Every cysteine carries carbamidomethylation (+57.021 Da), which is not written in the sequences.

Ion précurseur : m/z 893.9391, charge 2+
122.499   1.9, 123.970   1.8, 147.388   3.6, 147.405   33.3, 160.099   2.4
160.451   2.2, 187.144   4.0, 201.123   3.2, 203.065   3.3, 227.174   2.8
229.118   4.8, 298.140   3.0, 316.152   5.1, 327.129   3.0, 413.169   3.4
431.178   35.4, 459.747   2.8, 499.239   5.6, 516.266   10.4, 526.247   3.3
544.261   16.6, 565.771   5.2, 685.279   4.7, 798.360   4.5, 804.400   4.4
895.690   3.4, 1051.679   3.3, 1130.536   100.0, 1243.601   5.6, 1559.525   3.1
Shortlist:
1) SDLDILPGGDQTEIGEK (prob. 0.90)
PTMs: none
Calculated monoisotopic mass: 1785.8632 Da
Mass error: +0.2 ppm
Cleavages seen: 6 of 16
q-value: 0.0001
Order not fixed by the main ion series: S1-D2, P7-D10, Q11-K17
What each peak is: 804.400 [y7], 1130.536 [y11], 565.771 [y11++], 1243.601 [y12], 203.065 [b2], 316.152 [b3], 431.178 [b4], 544.261 [b5], 298.140 [b3-H2O], 413.169 [b4-H2O], 526.247 [b5-H2O], 516.266 [a5], 201.123 [internal-DL-CO], 227.174 [internal-IL], 229.118 [internal-DL], 327.129 [internal-PGGD]

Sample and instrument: The study's record names Spodoptera frugiperda and Trichoplusia ni. Sample conditions: strain: High Five; material: cells; extract: tryptic peptides, high pH reversed-phase prefractionated; method: MaxQuant Andromeda peak list, HCD FTMS. Proteins were digested with trypsin. Peaks come from MaxQuant's processed lists, in which most multiply charged fragments are given as 1+.